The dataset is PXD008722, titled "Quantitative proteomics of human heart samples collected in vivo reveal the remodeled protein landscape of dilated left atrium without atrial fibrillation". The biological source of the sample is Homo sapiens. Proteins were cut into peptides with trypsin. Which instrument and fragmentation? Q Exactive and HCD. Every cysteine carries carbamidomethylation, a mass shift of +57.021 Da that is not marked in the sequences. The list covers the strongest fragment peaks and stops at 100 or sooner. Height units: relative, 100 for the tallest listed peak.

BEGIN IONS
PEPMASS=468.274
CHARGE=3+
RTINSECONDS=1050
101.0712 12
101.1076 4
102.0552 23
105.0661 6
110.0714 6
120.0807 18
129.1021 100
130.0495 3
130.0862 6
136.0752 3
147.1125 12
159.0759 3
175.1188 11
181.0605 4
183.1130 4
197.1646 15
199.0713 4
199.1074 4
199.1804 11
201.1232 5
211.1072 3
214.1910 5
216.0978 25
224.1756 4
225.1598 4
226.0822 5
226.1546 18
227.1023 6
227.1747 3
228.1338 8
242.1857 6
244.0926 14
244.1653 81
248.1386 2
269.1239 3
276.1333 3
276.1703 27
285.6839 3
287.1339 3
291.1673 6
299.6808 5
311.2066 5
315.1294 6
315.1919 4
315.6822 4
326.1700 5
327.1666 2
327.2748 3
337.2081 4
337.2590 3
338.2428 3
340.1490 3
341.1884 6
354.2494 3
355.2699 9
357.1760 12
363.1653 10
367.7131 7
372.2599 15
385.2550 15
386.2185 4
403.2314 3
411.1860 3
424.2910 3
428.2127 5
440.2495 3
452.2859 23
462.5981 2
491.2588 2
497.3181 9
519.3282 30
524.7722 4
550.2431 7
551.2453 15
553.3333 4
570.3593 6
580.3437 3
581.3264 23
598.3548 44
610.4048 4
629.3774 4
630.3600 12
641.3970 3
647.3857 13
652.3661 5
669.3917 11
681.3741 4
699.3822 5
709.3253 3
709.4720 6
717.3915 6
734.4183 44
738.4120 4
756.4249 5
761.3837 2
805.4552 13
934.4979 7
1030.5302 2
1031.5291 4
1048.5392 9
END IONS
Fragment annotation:
147.11,y1 +K
244.17,y2 +P
372.26,y3 +K
519.33,y4 +F
647.39,y5 +Q
734.42,y6 +S
367.71,y6^2
805.46,y7 +A
403.23,y7^2
934.50,y8 +E
1048.54,y9 +N
524.77,y9^2
242.19,b2 +KI
355.27,b3 +I
598.35,b5 +NE
299.68,b5^2
669.39,b6 +A
756.42,b7 +S
129.10,y1-18
130.09,y1-17
354.25,y3-18
630.36,y5-17
315.68,y5-17^2
717.39,y6-17
1030.53,y9-18
224.18,b2-18
225.16,b2-17
337.26,b3-18
338.24,b3-17
452.29,b4-17
226.15,b4-18^2
580.34,b5-18
291.17,b5-17^2
652.37,b6-17
738.41,b7-18
101.11,a1
214.19,a2
327.27,a3
570.36,a5
641.40,a6
462.60,p-17^3
159.08,internal-AS
199.18,internal-II-28
216.10,internal-SQ
226.08,internal-NE-18
227.17,internal-II
228.13,internal-IN
244.09,internal-NE
248.14,internal-QF-28
269.12,internal-ASQ-18
276.13,internal-QF
276.17,internal-FK
287.13,internal-ASQ
315.13,internal-NEA
357.18,internal-INE
363.17,internal-SQF
428.21,internal-INEA
491.26,internal-SQFK
101.07,immonium Q
102.06,immonium E
120.08,immonium F
Suggested sequence: KIINEASQFKPK
Reliability: 0.99
Modifications: none; Molecular formula: C64H107N17O18; Matched intensity: 77%; Bonds covered: 10 of 11; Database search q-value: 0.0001; Protein: Cardiomyopathy-associated protein 5 (CMYA5, Q8N3K9); Protein positions: 814-825; Residues whose order the peaks leave open: K1-I2